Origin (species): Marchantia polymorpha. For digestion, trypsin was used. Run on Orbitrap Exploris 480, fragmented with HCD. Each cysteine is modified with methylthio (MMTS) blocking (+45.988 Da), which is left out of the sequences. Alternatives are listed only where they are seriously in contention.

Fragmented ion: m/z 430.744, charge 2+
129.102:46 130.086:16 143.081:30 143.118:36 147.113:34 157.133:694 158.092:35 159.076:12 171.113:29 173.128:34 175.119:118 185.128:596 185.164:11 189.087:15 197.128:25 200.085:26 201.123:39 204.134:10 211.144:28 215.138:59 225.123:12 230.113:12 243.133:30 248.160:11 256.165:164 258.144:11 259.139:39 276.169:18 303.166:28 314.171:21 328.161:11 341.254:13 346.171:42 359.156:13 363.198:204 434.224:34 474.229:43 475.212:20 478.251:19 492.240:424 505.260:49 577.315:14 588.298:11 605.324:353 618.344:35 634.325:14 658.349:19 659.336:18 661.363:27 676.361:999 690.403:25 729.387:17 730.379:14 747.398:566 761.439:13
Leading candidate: LAALESTR
Probability: 99%
Share of listed intensity explained: 88%
Bond coverage: 7 of 7
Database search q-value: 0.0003
Order taken from the database: none
Peak annotations: y(1) at 175.119 | y(2) at 276.169 | y(3) at 363.198 | y(4) at 492.240 | y(5) at 605.324 | y(5)++ at 303.166 | y(6) at 676.361 | y(7) at 747.398 | b(2) at 185.128 | b(3) at 256.165 | y(1)-NH3 at 158.092 | y(2)-NH3 at 259.139 | y(3)-NH3 at 346.171 | y(4)-H2O at 474.229 | y(4)-NH3 at 475.212 | y(5)-NH3 at 588.298 | y(6)-H2O at 658.349 | y(6)-NH3 at 659.336 | y(7)-H2O at 729.387 | y(7)-NH3 at 730.379 | a(2) at 157.133 | int AA at 143.081 | int ST at 189.087 | int LE-CO at 215.138 | int LE-H2O at 225.123 | int LE at 243.133 | int ALE at 314.171